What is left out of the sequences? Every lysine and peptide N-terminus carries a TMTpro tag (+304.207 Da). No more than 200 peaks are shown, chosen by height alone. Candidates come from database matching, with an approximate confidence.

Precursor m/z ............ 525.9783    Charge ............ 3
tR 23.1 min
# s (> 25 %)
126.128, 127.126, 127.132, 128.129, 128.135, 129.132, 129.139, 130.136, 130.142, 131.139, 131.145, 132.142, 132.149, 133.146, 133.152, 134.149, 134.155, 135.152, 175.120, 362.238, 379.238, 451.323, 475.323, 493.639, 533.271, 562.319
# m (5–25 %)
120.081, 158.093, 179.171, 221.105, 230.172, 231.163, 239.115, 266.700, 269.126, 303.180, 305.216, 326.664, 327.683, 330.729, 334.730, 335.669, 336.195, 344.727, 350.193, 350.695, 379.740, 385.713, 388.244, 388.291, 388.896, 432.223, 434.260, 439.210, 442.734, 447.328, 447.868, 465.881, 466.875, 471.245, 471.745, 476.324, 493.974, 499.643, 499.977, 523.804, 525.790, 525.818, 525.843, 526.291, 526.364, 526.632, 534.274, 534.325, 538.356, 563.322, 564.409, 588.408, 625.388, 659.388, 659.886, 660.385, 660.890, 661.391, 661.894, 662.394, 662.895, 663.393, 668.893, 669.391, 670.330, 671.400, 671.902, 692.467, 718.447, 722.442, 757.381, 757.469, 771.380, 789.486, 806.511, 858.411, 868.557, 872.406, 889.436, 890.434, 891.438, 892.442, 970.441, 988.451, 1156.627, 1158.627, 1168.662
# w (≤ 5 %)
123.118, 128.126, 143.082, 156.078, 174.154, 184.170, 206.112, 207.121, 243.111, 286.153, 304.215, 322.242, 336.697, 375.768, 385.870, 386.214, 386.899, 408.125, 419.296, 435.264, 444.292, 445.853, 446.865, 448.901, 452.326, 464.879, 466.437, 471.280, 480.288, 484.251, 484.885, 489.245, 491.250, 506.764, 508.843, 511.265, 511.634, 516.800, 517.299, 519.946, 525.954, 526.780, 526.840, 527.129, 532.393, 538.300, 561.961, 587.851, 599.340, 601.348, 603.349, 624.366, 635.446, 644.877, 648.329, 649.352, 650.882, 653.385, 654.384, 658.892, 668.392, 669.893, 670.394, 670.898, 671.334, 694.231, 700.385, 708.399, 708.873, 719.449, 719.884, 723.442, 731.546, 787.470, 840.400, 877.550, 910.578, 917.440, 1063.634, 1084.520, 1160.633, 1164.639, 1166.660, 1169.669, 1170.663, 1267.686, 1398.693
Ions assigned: y1 451.323, y2 564.409, y3 635.446, y4 692.467, y5 806.511, y6 877.550, b1 434.260, b2 562.319, b3²⁺ 350.193, b4²⁺ 385.713, b5²⁺ 442.734, b6²⁺ 471.245, b7²⁺ 506.764, y5-NH3 789.486, a2 534.325, tag ion 305.216, reporter 126.128, reporter 127.126, reporter 127.132, reporter 128.126, reporter 128.129, reporter 128.135, reporter 129.132, reporter 129.139, reporter 130.136, reporter 130.142, reporter 131.139, reporter 131.145, reporter 132.142, reporter 132.149, reporter 133.146, reporter 133.152, reporter 134.149, reporter 134.155, reporter 135.152, b3²⁺ M+1 350.695, b4²⁺ M+1 386.214, b1 M+1 435.264, y1 M+1 452.326, b6²⁺ M+1 471.745, b2 M+1 563.322
Proposed sequence: EQHANGALK [99%]
Molecular formula: C56[13C]14H116N16[15N]4O20
Theoretical neutral mass: 1574.9026 Da
Share of listed intensity explained: 60%
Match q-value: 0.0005
Protein's organism: Mus musculus

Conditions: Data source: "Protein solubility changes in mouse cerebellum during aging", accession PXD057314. Origin (species): Mus musculus. Conditions of this sample: run type: fraction series; material: cerebellum; fraction: 64. The digesting enzyme was trypsin. Spectra were recorded on Orbitrap Exploris 480 using HCD fragmentation.